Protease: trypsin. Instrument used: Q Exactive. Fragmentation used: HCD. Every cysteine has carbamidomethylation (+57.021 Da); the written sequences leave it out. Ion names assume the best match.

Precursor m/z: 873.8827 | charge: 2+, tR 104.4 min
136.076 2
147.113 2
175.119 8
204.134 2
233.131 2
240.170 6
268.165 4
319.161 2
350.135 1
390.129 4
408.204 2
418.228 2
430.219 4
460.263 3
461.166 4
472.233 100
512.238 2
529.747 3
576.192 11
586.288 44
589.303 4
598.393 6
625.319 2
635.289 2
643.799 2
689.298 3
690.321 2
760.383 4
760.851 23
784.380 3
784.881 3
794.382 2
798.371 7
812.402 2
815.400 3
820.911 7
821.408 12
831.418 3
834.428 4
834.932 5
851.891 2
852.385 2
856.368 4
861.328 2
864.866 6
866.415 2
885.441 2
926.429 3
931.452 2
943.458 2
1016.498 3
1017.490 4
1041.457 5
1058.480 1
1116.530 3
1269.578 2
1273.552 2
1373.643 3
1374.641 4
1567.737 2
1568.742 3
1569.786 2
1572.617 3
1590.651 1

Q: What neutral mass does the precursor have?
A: Neutral mass: 1745.751 Da; formula: (m/z − 1.00728) × 2.

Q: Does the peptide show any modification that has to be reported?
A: Yes. To report: cyclisation to pyroglutamate on the N-terminus.

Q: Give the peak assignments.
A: 175.12 [y1], 460.26 [y3], 589.30 [y4], 815.40 [y6], 943.46 [y8], 472.23 [y8++], 1058.48 [y9], 529.75 [y9++], 586.29 [y10++], 643.80 [y11++], 760.85 [y13++], 390.13 [b3], 461.17 [b4], 576.19 [b5], 861.33 [b8], 798.37 [y6-NH3], 926.43 [y8-NH3], 1041.46 [y9-NH3], 1269.58 [y11-NH3], 635.29 [y11-NH3++], 350.14 [internal DYA], 136.08 [Imm-Y]

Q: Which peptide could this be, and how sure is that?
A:
  (pyro)-QDYADIDGAPEERER	high, 99%